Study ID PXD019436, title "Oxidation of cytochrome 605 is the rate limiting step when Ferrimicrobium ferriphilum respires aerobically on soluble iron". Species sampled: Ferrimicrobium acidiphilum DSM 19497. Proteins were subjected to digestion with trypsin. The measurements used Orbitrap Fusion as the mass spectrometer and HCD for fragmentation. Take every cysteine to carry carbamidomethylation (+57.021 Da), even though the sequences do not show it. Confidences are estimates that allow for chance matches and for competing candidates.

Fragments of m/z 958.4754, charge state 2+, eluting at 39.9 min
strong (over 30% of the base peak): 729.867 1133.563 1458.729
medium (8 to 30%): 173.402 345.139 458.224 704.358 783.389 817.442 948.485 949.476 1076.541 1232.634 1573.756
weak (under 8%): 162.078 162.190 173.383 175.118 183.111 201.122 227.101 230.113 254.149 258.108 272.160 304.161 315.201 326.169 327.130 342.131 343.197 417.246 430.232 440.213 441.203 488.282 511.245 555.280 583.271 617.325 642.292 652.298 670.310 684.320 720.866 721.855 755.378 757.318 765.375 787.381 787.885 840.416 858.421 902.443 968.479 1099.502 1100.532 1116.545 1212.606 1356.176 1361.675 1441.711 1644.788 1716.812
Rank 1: ISAADPEVGQMISEAIER (confidence 0.99)
PTMs: none
Molecular formula: C80H134N22O30S
Precursor mass error: +0.3 ppm
Explained intensity: 91%
Bonds covered: 16 of 17
From protein: Chaperonin GroEL (groL2, A0A0D8FWT3)
Residues: 149-166
Specificity: one end was not made by the enzyme
Order taken from the database: I1-S2
Annotated peaks: y13 (1458.73); y10 (1133.56); y13++ (729.87); y11 (1232.63); b5 (458.22); y14 (1573.76); y6 (704.36); y8 (948.49); b8 (783.39); y7 (817.44); internal SAAD (345.14); y9 (1076.54); precursor-H2O++ (949.48); y12 (1361.68); b3-H2O (254.15); b7 (684.32); y14++ iso1 (787.89); y4 (488.28); internal AAD (258.11); b2 (201.12); b3 (272.16); y14++ (787.38); y15 (1644.79); a4 (315.20); b5-H2O (440.21); internal PEV (326.17); y2 (304.16); b11 (1099.50); y5 (617.33); b10 (968.48); b4 (343.20); y13-H2O++ (720.87); y3 (417.25); b8-H2O (765.38); b12 (1212.61); internal PE (227.10); y16++ (858.42); a5 (430.23); b2-H2O (183.11); b9 (840.42); internal PEVGQM (642.29); y10-NH3 (1116.55); b6 (555.28); y13-NH3 (1441.71); internal SAA (230.11); y1 (175.12); internal DPE (342.13)